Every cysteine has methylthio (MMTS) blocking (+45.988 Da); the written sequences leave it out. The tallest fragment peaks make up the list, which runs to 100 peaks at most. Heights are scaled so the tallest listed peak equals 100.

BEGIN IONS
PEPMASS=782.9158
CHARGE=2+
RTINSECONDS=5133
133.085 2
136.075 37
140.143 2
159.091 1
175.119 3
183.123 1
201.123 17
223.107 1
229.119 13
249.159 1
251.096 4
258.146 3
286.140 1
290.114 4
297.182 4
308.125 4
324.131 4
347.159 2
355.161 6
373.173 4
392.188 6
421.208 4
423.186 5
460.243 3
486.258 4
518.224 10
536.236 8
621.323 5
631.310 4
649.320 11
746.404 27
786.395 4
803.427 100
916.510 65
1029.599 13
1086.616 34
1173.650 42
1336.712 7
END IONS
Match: DLYSGLIGPLIVCR
Confidence in the match: 99%
Alternatives: -
Modifications: only the fixed ones
Mass error: +1.1 ppm
Share of listed intensity explained: 90%
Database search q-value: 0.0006
Protein match: Ceruloplasmin (CP, P00450)
Species: Homo sapiens
Neutral mass: 1563.817 Da
Order not fixed by the main ion series: D1-L2, P9-I11, V12-C13
Identified fragments: 175.119 y1, 423.186 y3, 746.404 y6, 803.427 y7, 916.510 y8, 1029.599 y9, 1086.616 y10, 1173.650 y11, 1336.712 y12, 229.119 b2, 536.236 b5, 649.320 b6, 786.395 y7-NH3, 518.224 b5-H2O, 631.310 b6-H2O, 201.123 a2, 621.323 a6, 258.146 int. SGL, 290.114 int. YSG-H2O, 308.125 int. YSG, 421.208 int. LYSG, 136.075 Imm-Y

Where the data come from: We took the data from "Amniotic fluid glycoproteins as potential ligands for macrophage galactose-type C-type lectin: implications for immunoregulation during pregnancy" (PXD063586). The sample derives from Homo sapiens. Sample details: material: amniotic fluid. Digestion enzyme: trypsin. Which instrument? Orbitrap Exploris 480.